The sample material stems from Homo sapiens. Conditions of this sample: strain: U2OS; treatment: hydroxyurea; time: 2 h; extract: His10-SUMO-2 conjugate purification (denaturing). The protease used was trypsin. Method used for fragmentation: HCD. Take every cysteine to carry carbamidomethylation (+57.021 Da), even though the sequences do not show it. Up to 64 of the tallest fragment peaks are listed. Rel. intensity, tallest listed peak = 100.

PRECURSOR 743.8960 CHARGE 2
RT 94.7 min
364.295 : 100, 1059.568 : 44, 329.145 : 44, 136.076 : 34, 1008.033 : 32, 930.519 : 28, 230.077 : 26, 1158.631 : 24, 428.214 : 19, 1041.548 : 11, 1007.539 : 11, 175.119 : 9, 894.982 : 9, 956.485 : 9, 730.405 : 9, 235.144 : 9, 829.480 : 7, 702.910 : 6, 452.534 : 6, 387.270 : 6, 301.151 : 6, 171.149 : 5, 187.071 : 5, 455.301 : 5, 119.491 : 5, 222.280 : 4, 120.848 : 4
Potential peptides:
  [+43.0058]-GEVVETVEDVIVR (0.90)
Elemental formula: C63H107N17O24
Monoisotopic mass: 1485.7675 Da
Explained intensity: 49%
Bonds covered: 8 of 12
Protein match: Bromodomain-containing protein 8 (BRD8, Q9H0E9)
Precursor neutral mass: 1485.777 Da
Peaks accounted for: y1+ (175.119) | b2+ (230.077) | a3+ (301.151) | b3+ (329.145) | y3+ (387.270) | b4+ (428.214) | y6+ (730.405) | y7+ (829.480) | y8+ (930.519) | y9-H2O+ (1041.548) | y9+ (1059.568) | y10+ (1158.631)